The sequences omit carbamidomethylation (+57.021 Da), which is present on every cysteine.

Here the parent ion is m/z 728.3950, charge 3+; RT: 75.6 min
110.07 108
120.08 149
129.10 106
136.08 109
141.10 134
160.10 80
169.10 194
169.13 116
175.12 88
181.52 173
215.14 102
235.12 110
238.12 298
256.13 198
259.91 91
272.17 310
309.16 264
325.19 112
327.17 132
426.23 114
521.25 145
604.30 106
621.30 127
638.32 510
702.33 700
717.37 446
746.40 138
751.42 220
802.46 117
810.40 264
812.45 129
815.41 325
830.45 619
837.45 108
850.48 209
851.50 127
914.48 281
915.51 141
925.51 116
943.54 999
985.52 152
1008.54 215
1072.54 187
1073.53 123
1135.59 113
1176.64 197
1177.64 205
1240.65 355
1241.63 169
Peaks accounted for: y1 +R (175.12), y2 +P (272.17), y6 (702.33), y7 +L (815.41), y8 +V (914.48), y9 +A (985.52), y10 +S (1072.54), y12 +PA (1240.65), b2 +HP (235.12), b5 +SQA (521.25), b7 +PV (717.37), b8 +L (830.45), b9 +L (943.54), y6-CH4SO (638.32), y7-CH4SO (751.42), y8-CH4SO (850.48), y12-CH4SO (1176.64), b8-H2O (812.45), a8 (802.46), AP-CO internal (141.10), AP internal (169.10), PAS-H2O internal (238.12), PAS internal (256.13), PASA internal (327.17), PASAV internal (426.23), imm H (110.07), y12-CH4SO 13C (1177.64)
Best match: HPSQAPVLLPASAVLPEM(ox)GPR (very high, 99%)
Chemical formula: C97H159N27O28S
Calculated mass: 2182.1569 Da
Bond coverage: 12 of 20
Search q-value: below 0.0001
Taxon: Toxoplasma gondii
Order not shown by the fragments: H1-P2, S3-A5, P6-V7, P10-A11, P16-G19

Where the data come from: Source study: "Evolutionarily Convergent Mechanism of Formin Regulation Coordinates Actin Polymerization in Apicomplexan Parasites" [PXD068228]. Material from Toxoplasma gondii ME49 was analysed. Sample conditions: strain: ME49; extract: in-gel tryptic digest. The protease used was trypsin. The spectra were recorded on Orbitrap Eclipse.